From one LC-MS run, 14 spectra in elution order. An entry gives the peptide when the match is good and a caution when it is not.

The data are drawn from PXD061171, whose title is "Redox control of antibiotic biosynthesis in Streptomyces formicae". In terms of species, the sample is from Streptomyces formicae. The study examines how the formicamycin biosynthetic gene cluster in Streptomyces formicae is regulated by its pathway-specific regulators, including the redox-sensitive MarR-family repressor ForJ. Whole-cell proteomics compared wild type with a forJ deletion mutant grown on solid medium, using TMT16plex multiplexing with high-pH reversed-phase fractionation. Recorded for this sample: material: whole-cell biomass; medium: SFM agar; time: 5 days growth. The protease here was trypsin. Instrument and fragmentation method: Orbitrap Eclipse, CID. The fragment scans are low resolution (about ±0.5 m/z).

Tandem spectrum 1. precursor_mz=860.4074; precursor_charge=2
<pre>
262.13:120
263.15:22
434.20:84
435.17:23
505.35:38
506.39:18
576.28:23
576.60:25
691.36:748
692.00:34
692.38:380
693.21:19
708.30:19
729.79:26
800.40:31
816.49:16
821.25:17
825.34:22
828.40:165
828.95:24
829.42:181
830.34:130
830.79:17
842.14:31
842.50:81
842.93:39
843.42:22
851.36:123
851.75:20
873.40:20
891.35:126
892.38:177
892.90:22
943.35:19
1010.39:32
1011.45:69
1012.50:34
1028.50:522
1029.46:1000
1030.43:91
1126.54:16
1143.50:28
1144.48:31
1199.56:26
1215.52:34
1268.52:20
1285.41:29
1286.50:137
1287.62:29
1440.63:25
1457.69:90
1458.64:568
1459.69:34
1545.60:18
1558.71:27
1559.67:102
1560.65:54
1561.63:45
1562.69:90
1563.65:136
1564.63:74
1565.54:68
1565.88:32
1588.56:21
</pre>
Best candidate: [+304.2071]-EAADHPSWSGDSR isolated at M+1 (0.99)
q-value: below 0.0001
Source protein: TolB protein (KY5_0227c, A0A291Q171)
Organism: Streptomyces formicae
Assignments:
691.36 → b4+
1028.50 → y9+
828.40 → b5+
891.35 → y8+
262.13 → y2+
1457.69 → b11+
434.20 → y4+ or b1+
1011.45 → y9-NH3+
505.35 → b2+
1012.50 → b7+
1010.39 → y9-H2O+
800.40 → a5+
1143.50 → y10+
1440.63 → b11-NH3+
576.28 → b3+
873.40 → y8-H2O+
1268.52 → y12-NH3+

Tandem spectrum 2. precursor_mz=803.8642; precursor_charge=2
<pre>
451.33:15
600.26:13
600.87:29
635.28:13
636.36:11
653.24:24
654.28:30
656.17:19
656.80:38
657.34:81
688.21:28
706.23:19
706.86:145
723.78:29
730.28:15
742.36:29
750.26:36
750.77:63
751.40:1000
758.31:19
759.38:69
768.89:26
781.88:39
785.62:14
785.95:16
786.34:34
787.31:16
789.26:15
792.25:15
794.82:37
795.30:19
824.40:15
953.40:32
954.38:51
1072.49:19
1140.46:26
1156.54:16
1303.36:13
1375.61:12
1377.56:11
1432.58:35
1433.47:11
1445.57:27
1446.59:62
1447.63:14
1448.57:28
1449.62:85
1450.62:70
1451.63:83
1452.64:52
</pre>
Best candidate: [+304.2071]-TEC[+57.0215]EEWYER isolated at M+1 (0.40)
Assignments:
953.40 → b5+
600.87 → y8++
653.24 → y4+

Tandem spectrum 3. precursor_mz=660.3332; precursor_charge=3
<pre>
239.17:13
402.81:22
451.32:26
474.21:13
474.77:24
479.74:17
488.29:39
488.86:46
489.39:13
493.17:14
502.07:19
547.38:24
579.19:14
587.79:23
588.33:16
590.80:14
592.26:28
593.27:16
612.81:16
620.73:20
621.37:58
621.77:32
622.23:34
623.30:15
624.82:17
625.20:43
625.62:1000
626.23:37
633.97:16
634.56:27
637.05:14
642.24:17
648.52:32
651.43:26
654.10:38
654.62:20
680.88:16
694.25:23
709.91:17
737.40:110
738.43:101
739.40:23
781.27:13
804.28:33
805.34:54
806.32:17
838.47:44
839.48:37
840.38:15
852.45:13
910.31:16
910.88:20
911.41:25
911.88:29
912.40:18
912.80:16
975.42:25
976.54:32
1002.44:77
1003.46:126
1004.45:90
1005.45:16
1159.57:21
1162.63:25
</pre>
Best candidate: [+304.2071]-IFGDTHPTPDGTC[+57.0215]VR isolated at M+2 (0.50)
Assignments:
737.40 → b4+
1002.44 → y9+
838.47 → b5+
488.29 → b6++
804.28 → y7+
592.26 → y5+
975.42 → b6+
547.38 → b2-H2O+
402.81 → y7++

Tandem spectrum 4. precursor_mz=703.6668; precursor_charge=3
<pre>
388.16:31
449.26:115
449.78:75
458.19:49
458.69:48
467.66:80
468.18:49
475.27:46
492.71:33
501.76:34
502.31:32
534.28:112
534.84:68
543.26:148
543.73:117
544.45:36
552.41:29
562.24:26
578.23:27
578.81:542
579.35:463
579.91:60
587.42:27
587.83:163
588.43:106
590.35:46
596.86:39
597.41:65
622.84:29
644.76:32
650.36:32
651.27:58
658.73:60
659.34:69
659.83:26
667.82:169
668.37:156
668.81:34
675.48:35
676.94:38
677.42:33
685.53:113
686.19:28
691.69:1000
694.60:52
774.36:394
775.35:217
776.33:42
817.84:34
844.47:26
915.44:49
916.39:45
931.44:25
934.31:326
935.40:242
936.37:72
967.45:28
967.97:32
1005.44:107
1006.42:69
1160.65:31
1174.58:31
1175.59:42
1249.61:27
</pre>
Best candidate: [+304.2071]-FAYGTASTAC[+57.0215]PDSGGWR isolated at M+1 (0.99)
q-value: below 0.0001
Source protein: Putative secreted protein (KY5_0677, A0A291Q2H6)
Organism: Streptomyces formicae
Assignments:
578.81 → b9-H2O++
774.36 → y7+
934.31 → y8+
935.40 → y8+ isotope
775.35 → y7+ isotope
667.82 → b10++
587.83 → b9++
543.26 → b8-H2O++
1005.44 → y9+
467.66 → y8++
1006.42 → y9+ isotope
597.41 → y11++
915.44 → b6+
475.27 → y4+
677.42 → y6+
1174.58 → b9+
552.41 → b8++
967.45 → b16++
562.24 → y5+
844.47 → b5+

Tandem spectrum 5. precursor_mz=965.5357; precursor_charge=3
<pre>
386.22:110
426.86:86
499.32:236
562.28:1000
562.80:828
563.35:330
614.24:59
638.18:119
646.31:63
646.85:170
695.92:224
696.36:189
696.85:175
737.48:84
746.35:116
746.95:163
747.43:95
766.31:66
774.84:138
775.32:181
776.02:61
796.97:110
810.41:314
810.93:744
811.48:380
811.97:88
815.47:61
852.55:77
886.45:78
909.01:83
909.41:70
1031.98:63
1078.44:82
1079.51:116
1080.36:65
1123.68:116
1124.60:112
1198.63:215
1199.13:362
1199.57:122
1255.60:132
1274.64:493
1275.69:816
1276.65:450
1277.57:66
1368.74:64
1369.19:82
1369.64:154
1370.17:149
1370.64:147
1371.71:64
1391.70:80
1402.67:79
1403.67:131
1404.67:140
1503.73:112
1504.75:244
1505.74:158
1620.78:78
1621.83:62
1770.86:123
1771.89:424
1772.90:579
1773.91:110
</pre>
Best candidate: [+304.2071]-K[+304.2071]DGVDPAVTGAPVTYTVDLPGGR isolated at M+1 (0.99)
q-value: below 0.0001
Source protein: Diaminopimelate epimerase (dapF, A0A291QHA8)
Organism: Streptomyces formicae
Assignments:
562.28 → b5++
810.93 → b11++
1274.64 → y12+
499.32 → y5+
695.92 → b8++
1198.63 → b18++
775.32 → b10++
646.85 → b7++
1770.86 → y18+
638.18 → y12++
1079.51 → y22++
1123.68 → b5+
746.35 → b9++
1503.73 → y15+
386.22 → y4+
426.86 → b2++
737.48 → b1+
909.01 → b13++
1078.44 → y10+
1402.67 → y14+
886.45 → y18++
852.55 → b2+
909.41 → b3+
614.24 → y6+

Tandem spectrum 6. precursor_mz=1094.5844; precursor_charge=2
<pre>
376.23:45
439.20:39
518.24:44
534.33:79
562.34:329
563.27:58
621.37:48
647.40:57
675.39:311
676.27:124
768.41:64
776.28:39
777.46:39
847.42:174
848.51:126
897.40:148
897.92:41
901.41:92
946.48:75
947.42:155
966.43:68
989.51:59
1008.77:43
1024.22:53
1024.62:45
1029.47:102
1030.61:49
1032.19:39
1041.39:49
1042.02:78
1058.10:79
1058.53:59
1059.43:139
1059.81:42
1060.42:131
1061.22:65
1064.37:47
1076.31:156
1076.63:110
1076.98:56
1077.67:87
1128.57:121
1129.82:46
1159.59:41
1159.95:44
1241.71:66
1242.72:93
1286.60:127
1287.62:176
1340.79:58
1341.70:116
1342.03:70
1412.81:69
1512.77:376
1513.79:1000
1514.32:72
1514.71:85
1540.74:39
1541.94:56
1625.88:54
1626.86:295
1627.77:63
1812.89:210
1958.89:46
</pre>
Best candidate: [+304.2071]-AGELPEGAVLVAEEQSAGR isolated at M+1 (0.99)
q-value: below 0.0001
Source protein: biotin--[biotin carboxyl-carrier protein] ligase (KY5_5063, A0A291QEE3)
Organism: Streptomyces formicae
Assignments:
1512.77 → y15+
562.34 → b3+
675.39 → b4+
847.42 → y8+
897.40 → y18-H2O++
1059.43 → y10+
1286.60 → y13+
676.27 → b4+ isotope
1128.57 → b9+
1029.47 → b8+
901.41 → b6+
534.33 → a3+
946.48 → y9+
1241.71 → b10+
563.27 → b3+ isotope
1340.79 → b11+
1625.88 → y16+
1030.61 → b8+ isotope
1041.39 → y10-H2O+
376.23 → b1+
518.24 → y5+
1540.74 → b13+
776.28 → y7+

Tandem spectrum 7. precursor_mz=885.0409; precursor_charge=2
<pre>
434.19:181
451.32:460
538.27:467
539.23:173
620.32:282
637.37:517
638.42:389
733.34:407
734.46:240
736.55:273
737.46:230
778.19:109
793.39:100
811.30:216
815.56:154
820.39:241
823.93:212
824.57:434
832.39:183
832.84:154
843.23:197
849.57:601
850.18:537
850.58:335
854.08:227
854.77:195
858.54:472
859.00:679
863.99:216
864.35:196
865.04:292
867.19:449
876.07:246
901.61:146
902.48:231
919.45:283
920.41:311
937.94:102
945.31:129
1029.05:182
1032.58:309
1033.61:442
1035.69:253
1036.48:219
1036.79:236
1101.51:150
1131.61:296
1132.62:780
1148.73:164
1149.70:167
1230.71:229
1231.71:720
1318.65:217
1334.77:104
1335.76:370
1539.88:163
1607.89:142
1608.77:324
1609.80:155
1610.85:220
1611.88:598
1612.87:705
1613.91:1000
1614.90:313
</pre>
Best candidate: [+304.2071]-EGEISVLVVSK[+304.2071] isolated at M+1 (0.99)
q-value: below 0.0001
Source protein: DNA 3'-5' helicase (KY5_3639c, A0A291QB03)
Organism: Streptomyces formicae
Assignments:
849.57 → y5+
637.37 → y3+
538.27 → y2+
451.32 → y1+
733.34 → b4+
1032.58 → b7+
1131.61 → b8+
919.45 → b6+
620.32 → b3+
736.55 → y4+
1035.69 → y7+
820.39 → b5+
734.46 → b4+ isotope
1230.71 → b9+
434.19 → b1+
539.23 → y2+ isotope
1148.73 → y8+
1334.77 → y10+

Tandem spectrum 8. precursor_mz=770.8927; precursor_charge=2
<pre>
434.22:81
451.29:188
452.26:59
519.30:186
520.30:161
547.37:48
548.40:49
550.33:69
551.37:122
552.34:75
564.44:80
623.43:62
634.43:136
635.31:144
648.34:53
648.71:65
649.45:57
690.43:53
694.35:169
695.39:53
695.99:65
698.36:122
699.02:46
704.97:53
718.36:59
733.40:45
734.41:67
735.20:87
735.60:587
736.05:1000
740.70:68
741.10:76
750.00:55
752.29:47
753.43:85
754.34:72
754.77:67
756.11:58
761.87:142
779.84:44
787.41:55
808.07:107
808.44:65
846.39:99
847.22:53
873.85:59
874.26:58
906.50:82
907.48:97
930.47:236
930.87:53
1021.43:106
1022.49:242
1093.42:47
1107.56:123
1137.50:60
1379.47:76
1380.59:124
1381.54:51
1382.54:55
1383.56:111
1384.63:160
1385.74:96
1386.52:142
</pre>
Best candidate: [+304.2071]-ELFPDDAWSR isolated at M+1 (0.65)
Assignments:
519.30 → y4+ or a2+
694.35 → b3+
634.43 → y5+
1021.43 → b6+
846.39 → y7+
906.50 → b5+
434.22 → b1+
695.39 → b3+ isotope
847.22 → y7+ isotope
547.37 → b2+

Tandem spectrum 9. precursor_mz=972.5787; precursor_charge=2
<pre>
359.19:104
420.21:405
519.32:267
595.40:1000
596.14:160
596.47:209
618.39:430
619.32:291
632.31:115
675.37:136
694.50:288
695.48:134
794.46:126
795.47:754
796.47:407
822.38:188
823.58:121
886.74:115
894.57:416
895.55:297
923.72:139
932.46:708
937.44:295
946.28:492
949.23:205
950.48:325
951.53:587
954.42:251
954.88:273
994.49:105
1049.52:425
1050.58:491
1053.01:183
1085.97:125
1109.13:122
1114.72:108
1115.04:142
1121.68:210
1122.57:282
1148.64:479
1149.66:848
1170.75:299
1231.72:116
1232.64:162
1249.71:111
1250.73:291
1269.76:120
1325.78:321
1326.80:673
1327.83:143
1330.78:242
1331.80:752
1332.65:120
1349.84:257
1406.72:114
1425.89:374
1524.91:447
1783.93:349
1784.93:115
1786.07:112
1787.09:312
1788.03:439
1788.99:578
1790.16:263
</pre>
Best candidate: [+304.2071]-DVVGFQVVTVGSK[+304.2071] isolated at M+1 (0.85); else [+304.2071]-DVVGFQ[+0.9840]VVTVGSK[+304.2071] (0.15)
A deamidated peptide is hard to tell from a heavier isotope of the unmodified one.
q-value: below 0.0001
Source protein: Methionine synthase (KY5_1460c, A0A291Q4M2)
Organism: Streptomyces formicae
Assignments (top candidate):
595.40 → y3+
795.47 → y5+
932.46 → b6-H2O+
1148.64 → b8+
618.39 → b3+
1049.52 → b7+
894.57 → y6+
796.47 → y5+ isotope
420.21 → b1+
950.48 → b6+
1325.78 → y10+
895.55 → y6+ isotope
1250.73 → y9-H2O+
694.50 → y4+
519.32 → b2+
1330.78 → b10-H2O+
1121.68 → y8+
822.38 → b5+
1232.64 → b9-NH3+
675.37 → b4+
695.48 → y4+ isotope
794.46 → a5+
1231.72 → b9-H2O+
1406.72 → y11-H2O+
1249.71 → b9+

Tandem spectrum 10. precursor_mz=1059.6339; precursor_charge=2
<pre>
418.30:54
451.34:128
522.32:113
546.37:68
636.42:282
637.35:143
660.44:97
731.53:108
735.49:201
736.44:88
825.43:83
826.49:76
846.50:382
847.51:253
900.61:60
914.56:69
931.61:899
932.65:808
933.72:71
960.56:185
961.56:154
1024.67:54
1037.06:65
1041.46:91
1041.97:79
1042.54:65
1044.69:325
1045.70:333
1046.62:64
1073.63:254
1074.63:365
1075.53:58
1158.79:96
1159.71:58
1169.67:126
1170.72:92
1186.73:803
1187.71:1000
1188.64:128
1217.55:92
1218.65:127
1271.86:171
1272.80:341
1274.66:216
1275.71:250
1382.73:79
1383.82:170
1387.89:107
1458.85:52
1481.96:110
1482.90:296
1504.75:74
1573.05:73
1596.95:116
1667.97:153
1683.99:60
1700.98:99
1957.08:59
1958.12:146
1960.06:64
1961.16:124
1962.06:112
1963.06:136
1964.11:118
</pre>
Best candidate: [+304.2071]-LQNADN[+0.9840]ILPVVNAK[+304.2071] (0.50); else [+304.2071]-LQNADNILPVVN[+0.9840]AK[+304.2071] (0.40)
Source protein: L-proline glycine betaine binding ABC transporter protein ProX (KY5_4464, A0A291QCY5)
Organism: Streptomyces formicae
Assignments (top candidate):
1187.71 → b8+
931.61 → y6+
846.50 → b5+
1074.63 → b7+
1272.80 → y9+
1044.69 → y7+
1482.90 → b11+
636.42 → y3+
847.51 → b5+ isotope
735.49 → y4+
1383.82 → b10+
961.56 → b6+
1667.97 → b13+
637.35 → y3+ isotope
451.34 → y1+
1188.64 → b8+ isotope
1169.67 → b8-H2O+
1596.95 → b12+
522.32 → y2+
731.53 → b4+
1387.89 → y10+
1700.98 → y13+
660.44 → b3+
1170.72 → b8-H2O+ isotope
736.44 → y4+ isotope
1573.05 → y12+
914.56 → y6-NH3+
546.37 → b2+
1683.99 → y13-NH3+
1075.53 → b7+ isotope
418.30 → b1+
1458.85 → y11+

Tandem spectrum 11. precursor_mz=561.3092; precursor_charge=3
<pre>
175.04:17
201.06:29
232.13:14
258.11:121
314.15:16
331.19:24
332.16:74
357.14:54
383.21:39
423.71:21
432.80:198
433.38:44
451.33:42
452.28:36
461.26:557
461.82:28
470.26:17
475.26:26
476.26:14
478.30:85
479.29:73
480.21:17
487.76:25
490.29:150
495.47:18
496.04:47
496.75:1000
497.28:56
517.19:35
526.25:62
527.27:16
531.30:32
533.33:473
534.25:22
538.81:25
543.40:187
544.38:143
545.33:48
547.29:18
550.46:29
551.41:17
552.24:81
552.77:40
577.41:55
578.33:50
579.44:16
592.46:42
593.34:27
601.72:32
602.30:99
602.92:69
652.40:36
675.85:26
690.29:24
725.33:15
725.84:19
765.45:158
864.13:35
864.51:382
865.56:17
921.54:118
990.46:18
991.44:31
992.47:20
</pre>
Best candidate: [+304.2071]-WTPEGDLVFVGR isolated at M+2 (0.99)
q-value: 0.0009
Source protein: Siderophore biosynthesis non-ribosomal peptide synthetase modules, Bacillibactin synthetase component F (KY5_0303c, A0A291Q0R2)
Organism: Streptomyces formicae
Assignments:
496.75 → y9++
461.26 → y4-NH3+
543.40 → b7-H2O++
602.30 → b8++
478.30 → y4+
552.24 → b7++
577.41 → y5+
592.46 → b2+
991.44 → y9+
331.19 → y3+
690.29 → y6+
992.47 → y9+ isotope
990.46 → b6+

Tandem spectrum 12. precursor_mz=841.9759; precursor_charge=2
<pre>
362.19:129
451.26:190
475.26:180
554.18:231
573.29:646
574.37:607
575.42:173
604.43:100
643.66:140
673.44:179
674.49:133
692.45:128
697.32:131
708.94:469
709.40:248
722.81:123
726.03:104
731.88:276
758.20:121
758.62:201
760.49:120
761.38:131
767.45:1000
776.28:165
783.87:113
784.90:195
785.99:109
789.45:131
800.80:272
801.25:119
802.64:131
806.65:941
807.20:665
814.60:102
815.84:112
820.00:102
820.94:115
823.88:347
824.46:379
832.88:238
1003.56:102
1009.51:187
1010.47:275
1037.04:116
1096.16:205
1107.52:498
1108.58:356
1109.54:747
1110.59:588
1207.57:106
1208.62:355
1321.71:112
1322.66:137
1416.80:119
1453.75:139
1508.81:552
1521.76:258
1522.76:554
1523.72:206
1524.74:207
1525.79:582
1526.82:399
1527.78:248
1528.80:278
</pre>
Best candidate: [+304.2071]-GLVVSAYDLVADR isolated at M+1 (0.99)
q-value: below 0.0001
Source protein: Alpha-mannosidase (KY5_7387, A0A291QLT5)
Organism: Streptomyces formicae
Assignments:
1109.54 → b8+
573.29 → y5+
1110.59 → b8+ isotope
1108.58 → y10+
1009.51 → y9+
475.26 → b2+
673.44 → b4+
362.19 → b1+
760.49 → b5+
1321.71 → b10+
1207.57 → y11+
604.43 → y11++

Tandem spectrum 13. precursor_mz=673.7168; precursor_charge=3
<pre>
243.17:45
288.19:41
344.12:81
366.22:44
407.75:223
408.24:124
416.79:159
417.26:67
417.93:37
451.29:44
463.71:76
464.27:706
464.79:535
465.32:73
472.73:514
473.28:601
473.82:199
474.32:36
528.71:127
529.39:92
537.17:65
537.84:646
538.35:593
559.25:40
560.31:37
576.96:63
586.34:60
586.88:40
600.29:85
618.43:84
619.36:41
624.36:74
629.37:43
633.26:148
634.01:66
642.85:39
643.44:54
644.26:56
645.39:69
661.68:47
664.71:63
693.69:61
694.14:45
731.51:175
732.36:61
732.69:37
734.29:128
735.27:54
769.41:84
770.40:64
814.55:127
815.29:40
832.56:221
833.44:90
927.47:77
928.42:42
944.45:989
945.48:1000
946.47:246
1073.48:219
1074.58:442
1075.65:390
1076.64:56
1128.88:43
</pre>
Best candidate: [+304.2071]-SLLLTLEPLTDDDLR isolated at M+1 (0.99)
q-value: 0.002
Source protein: Replication-associated recombination protein A (KY5_1289c, A0A291Q480)
Organism: Streptomyces formicae
Assignments:
945.48 → b6+
944.45 → y8+
537.84 → b7++
472.73 → y8++
1074.58 → b7+
946.47 → b6+ isotope
832.56 → b5+
1073.48 → y9+
731.51 → b4+
416.79 → b5++
633.26 → y5+
734.29 → y6+
814.55 → b5-H2O+
833.44 → b5+ isotope
600.29 → b3-H2O+
618.43 → b3+
463.71 → y8-H2O++
537.17 → y9++
732.36 → b4+ isotope
586.34 → b8++
644.26 → y11++
735.27 → y6+ isotope
288.19 → y2+
619.36 → b3+ isotope
642.85 → b9++

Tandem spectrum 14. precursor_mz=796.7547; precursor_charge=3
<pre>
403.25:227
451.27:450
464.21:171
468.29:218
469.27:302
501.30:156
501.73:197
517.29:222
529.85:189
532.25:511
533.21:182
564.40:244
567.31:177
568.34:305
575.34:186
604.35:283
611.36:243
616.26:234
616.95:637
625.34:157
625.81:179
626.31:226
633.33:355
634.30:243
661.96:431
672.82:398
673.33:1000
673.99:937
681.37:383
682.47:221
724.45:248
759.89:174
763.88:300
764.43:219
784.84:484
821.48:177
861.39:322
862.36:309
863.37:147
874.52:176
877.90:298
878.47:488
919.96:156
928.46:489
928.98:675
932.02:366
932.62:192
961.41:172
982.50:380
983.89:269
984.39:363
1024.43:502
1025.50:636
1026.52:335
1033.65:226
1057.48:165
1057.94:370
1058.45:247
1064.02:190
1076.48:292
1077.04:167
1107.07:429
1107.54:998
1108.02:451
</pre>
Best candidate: [+304.2071]-LADPATAGFTLYDLTEEVR isolated at M+2 (0.85)
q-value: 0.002
Source protein: Glutamate decarboxylase (KY5_7757, A0A291QMW8)
Organism: Streptomyces formicae
Assignments:
532.25 → y4+
1024.43 → y8+
928.46 → b15++
633.33 → y5+
861.39 → y7+
763.88 → b12++
877.90 → b14++
604.35 → b3+
616.26 → y5-NH3+ or b10-H2O++
403.25 → y3+
533.21 → y4+ isotope
625.81 → b10++
1057.48 → b17++